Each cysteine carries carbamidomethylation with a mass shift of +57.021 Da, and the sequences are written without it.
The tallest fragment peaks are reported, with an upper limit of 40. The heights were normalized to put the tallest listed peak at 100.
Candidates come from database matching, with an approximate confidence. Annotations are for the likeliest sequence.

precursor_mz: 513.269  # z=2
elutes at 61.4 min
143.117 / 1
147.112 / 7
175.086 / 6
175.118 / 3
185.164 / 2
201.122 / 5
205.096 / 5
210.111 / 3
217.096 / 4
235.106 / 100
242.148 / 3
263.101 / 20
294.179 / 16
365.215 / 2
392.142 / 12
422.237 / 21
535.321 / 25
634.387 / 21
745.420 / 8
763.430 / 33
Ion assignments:
ion	m/z
y(1)	147.112
y(2)	294.179
y(3)	365.215
y(4)	422.237
y(5)	535.321
y(6)	634.387
y(7)	763.430
b(2)	263.101
b(3)	392.142
y(7)-H2O	745.420
a(2)	235.106
internal LGA	242.148
Suggested sequence: DFEVLGAFK
Certainty: 0.99
Next best: none
Mods: none
Theoretical neutral mass: 1024.5229 Da
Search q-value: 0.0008
Observed mass: 1024.523 Da
Residues whose order the peaks leave open: D1-F2

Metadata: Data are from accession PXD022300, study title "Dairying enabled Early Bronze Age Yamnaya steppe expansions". Experimental condition: organism: Homo sapiens; material: dental calculus (ancient). Proteins were digested with trypsin. Instrument | Q Exactive HF.